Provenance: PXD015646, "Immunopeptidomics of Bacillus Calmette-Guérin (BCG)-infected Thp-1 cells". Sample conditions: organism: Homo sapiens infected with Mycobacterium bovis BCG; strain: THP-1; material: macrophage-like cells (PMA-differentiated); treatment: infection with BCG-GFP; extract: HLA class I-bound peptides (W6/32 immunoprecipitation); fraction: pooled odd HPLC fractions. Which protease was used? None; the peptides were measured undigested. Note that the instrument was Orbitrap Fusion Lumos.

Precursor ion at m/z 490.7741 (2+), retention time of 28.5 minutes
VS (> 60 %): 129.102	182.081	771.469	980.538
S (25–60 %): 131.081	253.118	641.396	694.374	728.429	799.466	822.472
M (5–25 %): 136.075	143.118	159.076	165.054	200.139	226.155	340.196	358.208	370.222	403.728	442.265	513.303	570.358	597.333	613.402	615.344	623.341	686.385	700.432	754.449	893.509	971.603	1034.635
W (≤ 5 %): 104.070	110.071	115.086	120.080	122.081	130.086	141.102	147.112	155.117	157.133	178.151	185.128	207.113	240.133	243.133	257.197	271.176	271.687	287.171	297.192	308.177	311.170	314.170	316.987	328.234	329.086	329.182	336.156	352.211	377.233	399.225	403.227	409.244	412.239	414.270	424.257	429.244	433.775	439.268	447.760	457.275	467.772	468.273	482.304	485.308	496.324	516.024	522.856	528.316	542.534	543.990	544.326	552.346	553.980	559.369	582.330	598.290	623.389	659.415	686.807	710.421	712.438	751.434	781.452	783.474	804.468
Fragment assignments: y1 +Y = 182.081 | y2 +A = 253.118 | y5 +KEL = 623.341 | y6 +A = 694.374 | y7 +K = 822.472 | y8 +A = 893.509 | b2 +SA = 159.076 | b3 +K = 287.171 | b4 +A = 358.208 | b6 +KE = 615.344 | b6(2+) = 308.177 | b7 +L = 728.429 | b8 +A = 799.466 | y7-NH3(2+) = 403.227 | b4-H2O = 340.196 | b6-H2O = 597.333 | b7-H2O = 710.421 | b8-H2O = 781.452 | a2 = 131.081 | a7 = 700.432 | a8 = 771.469 | parent = 980.538 | int. LA-CO = 157.133 | int. LA = 185.128 | int. AK = 200.139 | int. EL = 243.133 | int. AKA = 271.176 | int. AKE-H2O = 311.170 | int. ELA = 314.170 | int. KAK = 328.234 | int. AKE = 329.182 | int. AKEL = 442.265 | int. KAKE = 457.275 | imm Y = 136.075
Proposed sequence: SAKAKELAY
Certainty: 99%
Lower-ranked matches: -
PTMs: none
Elemental formula: C44H73N11O14
Calculated monoisotopic mass: 979.5338 Da
Intensity explained: 61%
Bond coverage: 7 of 8
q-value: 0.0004
Source protein: Tryptophan--tRNA ligase, mitochondrial (WARS2, Q9UGM6)
Protein positions: 339-347
Order not shown by the fragments: K5-E6